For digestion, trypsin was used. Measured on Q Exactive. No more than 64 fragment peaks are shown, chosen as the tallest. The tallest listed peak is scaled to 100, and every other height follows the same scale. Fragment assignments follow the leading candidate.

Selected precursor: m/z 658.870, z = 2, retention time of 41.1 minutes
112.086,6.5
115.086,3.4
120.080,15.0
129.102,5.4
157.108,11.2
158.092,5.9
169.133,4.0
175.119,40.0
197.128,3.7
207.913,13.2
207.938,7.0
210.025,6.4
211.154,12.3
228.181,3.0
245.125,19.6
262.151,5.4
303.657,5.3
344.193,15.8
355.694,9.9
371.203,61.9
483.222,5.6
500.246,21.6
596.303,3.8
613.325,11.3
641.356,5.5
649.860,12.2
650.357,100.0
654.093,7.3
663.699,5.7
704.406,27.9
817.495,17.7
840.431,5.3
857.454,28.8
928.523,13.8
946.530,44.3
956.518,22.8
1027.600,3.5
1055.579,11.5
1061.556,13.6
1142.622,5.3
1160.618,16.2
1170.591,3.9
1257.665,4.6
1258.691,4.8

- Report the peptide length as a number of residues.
  Number of residues: 11.

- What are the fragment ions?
  y1 at 175.12 | y2 at 262.15 | y6 at 704.41 | y7 at 817.50 | y8 at 946.53 | y9 at 1061.56 | y10 at 1160.62 | b3 at 371.20 | b4 at 500.25 | b5 at 613.33 | b6^2 at 355.69 | b7 at 857.45 | b8 at 956.52 | b9 at 1055.58 | b10 at 1142.62 | y1-H2O at 157.11 | y1-NH3 at 158.09 | y2-NH3 at 245.13 | y3-NH3 at 344.19 | y8-H2O at 928.52 | b4-NH3 at 483.22 | b5-NH3 at 596.30 | b7-NH3 at 840.43 | a2 at 228.18 | parent-H2O^2 at 649.86 | parent-NH3^2 at 650.36 | Imm-R-NH3 at 112.09 | Imm-F at 120.08

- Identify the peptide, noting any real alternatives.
  RVDEIPFVVSR (0.99)